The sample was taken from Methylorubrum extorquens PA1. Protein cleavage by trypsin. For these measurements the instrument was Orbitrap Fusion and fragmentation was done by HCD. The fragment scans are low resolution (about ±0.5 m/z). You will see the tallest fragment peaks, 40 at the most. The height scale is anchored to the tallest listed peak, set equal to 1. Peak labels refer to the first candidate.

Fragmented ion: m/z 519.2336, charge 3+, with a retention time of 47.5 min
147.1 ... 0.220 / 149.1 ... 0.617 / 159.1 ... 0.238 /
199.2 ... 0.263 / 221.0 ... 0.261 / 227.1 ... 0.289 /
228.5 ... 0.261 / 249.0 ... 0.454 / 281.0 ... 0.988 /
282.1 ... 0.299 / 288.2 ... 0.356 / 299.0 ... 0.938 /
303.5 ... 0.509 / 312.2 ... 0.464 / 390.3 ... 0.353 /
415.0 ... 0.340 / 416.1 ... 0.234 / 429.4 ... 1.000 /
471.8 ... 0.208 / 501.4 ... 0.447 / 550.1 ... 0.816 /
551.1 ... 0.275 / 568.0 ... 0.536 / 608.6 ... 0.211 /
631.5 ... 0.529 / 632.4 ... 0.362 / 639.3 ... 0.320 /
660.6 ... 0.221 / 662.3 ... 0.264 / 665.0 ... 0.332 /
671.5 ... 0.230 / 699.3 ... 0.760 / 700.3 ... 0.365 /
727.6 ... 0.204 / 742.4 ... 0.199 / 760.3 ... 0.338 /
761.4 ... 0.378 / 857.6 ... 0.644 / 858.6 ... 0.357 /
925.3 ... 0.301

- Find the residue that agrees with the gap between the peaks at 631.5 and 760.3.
  The gap comes to 128.8. The residue that fits is glutamate (E), residue mass 129.0.

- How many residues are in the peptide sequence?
  Residues: 13.

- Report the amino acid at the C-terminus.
  It is lysine (K).

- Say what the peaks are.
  {"147.1": "y1", "390.3": "y3", "631.5": "y5", "760.3": "y6", "857.6": "y7", "429.4": "y7^2", "227.1": "b4^2", "699.3": "b6", "925.3": "b8", "742.4": "y6-18", "159.1": "imm(W)", "700.3": "b6+i", "858.6": "y7+i"}

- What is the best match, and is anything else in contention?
  EHGEDMPEIQGWK
Estimated probability: 99%
Other possibilities: none in contention

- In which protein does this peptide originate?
  Probable phosphoketolase (KEC54_03115, A0AAX3WKR8), residues 786 to 798; it is shared, with other genes numbering 1.

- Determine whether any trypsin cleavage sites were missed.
  It has none.

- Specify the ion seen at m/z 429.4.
  At m/z 429.4: y7^2, corresponding to the last 7 residues (PEIQGWK), charge 2+.

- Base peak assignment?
  The signal at m/z 429.4 is annotated y7^2: the last 7 residues (PEIQGWK), charge 2+.